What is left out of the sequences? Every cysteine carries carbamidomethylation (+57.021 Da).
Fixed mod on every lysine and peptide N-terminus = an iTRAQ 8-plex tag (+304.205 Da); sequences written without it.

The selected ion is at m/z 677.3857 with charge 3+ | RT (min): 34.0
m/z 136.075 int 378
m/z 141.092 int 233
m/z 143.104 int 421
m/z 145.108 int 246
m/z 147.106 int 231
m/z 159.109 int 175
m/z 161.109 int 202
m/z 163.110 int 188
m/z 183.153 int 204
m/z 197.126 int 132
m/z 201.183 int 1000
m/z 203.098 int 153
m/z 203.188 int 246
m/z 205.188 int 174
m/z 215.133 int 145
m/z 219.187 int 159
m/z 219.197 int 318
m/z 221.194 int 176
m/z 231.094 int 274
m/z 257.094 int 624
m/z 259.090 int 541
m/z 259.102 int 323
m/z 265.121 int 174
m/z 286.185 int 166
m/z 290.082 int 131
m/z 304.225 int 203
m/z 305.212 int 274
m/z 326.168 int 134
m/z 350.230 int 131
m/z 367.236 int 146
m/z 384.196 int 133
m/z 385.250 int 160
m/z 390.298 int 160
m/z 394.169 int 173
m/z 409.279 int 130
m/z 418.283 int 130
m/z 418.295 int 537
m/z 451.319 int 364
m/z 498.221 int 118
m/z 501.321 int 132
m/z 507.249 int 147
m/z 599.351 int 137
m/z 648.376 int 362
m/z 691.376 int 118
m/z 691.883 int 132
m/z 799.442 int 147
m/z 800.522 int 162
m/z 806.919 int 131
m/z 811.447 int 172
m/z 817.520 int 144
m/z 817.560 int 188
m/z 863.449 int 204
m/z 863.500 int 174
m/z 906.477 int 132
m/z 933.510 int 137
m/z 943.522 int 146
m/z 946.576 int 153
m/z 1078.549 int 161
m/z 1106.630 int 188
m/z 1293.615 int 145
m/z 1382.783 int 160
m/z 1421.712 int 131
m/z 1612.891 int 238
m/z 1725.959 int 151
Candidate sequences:
  ITEYLCEPLRK: secure, 99%
Monoisotopic mass: 2029.1492 Da; Precursor error: -6.8 ppm; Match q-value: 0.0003; Neutral mass: 2029.135 Da; Order not fixed by the main ion series: T2-E3, C6-E7, P8-R10
Annotation: {"imm(Y)": 136.075, "cleaved tag": 305.212, "a1": 390.298, "y4^2": 409.279, "b1": 418.295, "y1": 451.319, "b3": 648.376, "y8^2": 691.883, "y4-NH3": 800.522, "b4": 811.447, "y4": 817.560, "y6": 1106.630, "y8": 1382.783, "y10": 1612.891}

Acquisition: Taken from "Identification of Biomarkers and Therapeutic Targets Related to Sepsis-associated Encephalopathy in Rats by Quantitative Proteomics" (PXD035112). The sample originates from Rattus norvegicus. Protease used: trypsin. The mass spectrometer used for acquisition was TripleTOF 5600.